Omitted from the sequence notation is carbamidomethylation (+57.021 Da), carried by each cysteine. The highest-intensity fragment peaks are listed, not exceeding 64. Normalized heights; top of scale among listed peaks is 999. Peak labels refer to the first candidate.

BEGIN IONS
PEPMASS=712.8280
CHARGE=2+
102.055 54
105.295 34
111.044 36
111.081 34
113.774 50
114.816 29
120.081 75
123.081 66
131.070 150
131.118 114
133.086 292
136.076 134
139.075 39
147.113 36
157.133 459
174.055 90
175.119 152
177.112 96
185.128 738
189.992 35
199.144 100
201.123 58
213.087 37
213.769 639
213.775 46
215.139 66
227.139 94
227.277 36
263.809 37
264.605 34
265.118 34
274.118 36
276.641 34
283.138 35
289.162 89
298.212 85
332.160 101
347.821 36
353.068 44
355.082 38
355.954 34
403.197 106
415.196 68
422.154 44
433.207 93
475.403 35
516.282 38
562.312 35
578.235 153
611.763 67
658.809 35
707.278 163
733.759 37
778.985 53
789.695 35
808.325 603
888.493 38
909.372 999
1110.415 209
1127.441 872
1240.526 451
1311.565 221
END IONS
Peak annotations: 175.119 -> y1 +R, 289.162 -> y2 +N, 578.235 -> y4 +CE, 707.278 -> y5 +E, 808.325 -> y6 +T, 909.372 -> y7 +T, 1127.441 -> y8 +W[Dioxidation], 1240.526 -> y9 +I, 1311.565 -> y10 +A, 185.128 -> b2 +IA, 298.212 -> b3 +I, 516.282 -> b4 +W[Dioxidation], 1110.415 -> y8-NH3, 611.763 -> y9-H2O++, 157.133 -> a2, 332.160 -> int IW[Dioxidation], 403.197 -> int AIW[Dioxidation], 415.196 -> int IW[Dioxidation]T-H2O, 433.207 -> int IW[Dioxidation]T, 102.055 -> immonium E
First choice: IAIW[Dioxidation]TTECENR
Estimated probability: 0.90
Calculated monoisotopic mass: 1423.6402 Da
Mass error: +0.9 ppm
Explained intensity: 65%
Backbone bonds with an ion: 9 of 10
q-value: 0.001
Protein match: Eukaryotic translation initiation factor 4E (EIF4E, P06730)
Protein positions: 163-173
Species: Homo sapiens
Observed mass: 1423.641 Da

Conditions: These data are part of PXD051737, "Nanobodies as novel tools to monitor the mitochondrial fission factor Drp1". Taxonomy: Homo sapiens. Experimental condition: strain: U2OS; material: cell lysate pull-down (bound fraction); extract: nanotrap immunoprecipitation. Proteolysis: trypsin. Mass spectrometer: Q Exactive HF. Where isotope peaks gave a fragment's charge, it was converted to its singly charged m/z.